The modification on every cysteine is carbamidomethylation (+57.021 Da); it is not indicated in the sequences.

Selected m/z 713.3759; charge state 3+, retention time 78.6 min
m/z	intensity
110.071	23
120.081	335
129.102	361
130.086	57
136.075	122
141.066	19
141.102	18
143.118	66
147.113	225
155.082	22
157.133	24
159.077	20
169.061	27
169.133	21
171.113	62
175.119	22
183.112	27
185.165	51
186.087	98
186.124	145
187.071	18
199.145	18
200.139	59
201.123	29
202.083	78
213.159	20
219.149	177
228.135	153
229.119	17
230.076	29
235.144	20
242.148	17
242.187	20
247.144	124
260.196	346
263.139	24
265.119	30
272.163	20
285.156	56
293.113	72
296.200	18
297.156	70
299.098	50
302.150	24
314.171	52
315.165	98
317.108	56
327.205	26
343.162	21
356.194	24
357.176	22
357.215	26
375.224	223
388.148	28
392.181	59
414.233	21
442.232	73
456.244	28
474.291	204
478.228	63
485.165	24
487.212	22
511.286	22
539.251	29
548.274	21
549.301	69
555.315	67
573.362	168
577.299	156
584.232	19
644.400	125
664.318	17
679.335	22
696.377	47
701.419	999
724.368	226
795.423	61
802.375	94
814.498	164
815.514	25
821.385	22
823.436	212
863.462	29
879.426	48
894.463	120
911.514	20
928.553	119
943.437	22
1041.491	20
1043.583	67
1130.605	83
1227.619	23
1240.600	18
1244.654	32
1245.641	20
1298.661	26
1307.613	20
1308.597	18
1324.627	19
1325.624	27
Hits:
1) GKEYVFVANSDNLGAVVDLK, probability 99%
Precursor mass error: +0.2 ppm
Matched intensity: 85%
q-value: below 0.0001
Stretches of unproven order: G1-K2
Annotated peaks:
120.081  F immonium
129.102  y(1)-H2O
130.086  y(1)-NH3
136.075  Y immonium
143.118  VA-CO internal
147.113  y(1)
171.113  VA internal
186.087  AN internal
186.124  b(2)
199.145  VV internal
200.139  NL-CO internal
201.123  DL-CO internal
202.083  NS internal
219.149  VF-CO internal
228.135  NL internal
229.119  DL internal
230.076  DN internal
235.144  YV-CO internal
242.148  LGA internal
242.187  y(2)-H2O
247.144  VF internal
260.196  y(2)
263.139  YV internal
265.119  EY-CO internal
285.156  VAN internal
293.113  EY internal
297.156  b(3)-H2O
299.098  NSD-H2O internal
314.171  VVD internal
315.165  b(3)
317.108  NSD internal
327.205  GAVV internal
343.162  DNL internal
356.194  NLGA internal
357.215  y(3)-H2O
375.224  y(3)
388.148  ANSD internal
392.181  EYV internal
474.291  y(4)
478.228  b(4)
539.251  EYVF internal
548.274  b(10)++
549.301  a(5)
573.362  y(5)
577.299  b(5)
644.400  y(6)
701.419  y(7)
724.368  b(6)
814.498  y(8)
823.436  b(7)
894.463  b(8)
911.514  y(9)-NH3
928.553  y(9)
1043.583  y(10)
1130.605  y(11)
1227.619  y(12)-NH3
1244.654  y(12)
1298.661  y(13)-NH3
1324.627  b(12)
1325.624  b(12) M+1

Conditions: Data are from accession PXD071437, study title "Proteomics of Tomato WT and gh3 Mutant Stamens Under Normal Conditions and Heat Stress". Derived from Solanum lycopersicum. Recorded for this sample: strain: Micro-Tom; material: stamens from 10 mm floral buds. Digestion: trypsin. Mass spectrometer used: Q Exactive.